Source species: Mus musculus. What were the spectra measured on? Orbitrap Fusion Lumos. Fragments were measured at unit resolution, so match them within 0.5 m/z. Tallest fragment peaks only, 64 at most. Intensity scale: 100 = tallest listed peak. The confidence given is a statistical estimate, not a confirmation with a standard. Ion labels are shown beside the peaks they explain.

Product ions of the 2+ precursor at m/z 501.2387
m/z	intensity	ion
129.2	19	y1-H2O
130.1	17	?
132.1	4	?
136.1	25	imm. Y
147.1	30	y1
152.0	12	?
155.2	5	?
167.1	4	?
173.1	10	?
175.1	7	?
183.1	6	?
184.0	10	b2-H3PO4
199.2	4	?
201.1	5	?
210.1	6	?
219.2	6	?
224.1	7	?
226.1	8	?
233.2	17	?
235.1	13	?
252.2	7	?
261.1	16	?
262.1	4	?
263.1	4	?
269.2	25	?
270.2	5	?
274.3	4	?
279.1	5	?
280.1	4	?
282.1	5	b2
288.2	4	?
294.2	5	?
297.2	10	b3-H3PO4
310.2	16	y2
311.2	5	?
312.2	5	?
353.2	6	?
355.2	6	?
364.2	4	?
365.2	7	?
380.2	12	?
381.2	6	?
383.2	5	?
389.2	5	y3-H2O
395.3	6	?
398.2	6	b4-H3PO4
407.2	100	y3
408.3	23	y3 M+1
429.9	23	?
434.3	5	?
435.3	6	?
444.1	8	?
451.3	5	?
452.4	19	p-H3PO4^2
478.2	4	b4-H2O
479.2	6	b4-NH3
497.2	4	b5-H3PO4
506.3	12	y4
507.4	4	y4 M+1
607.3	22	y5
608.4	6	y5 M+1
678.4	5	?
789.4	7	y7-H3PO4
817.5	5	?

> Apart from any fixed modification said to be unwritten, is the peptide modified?
Yes. Mods: phosphorylation on S2.

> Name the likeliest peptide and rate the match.
NS[Phospho]ITVPYK - 0.99

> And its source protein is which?
Transcriptional activator protein Pur-alpha (Pura, P42669), residues 254 to 261.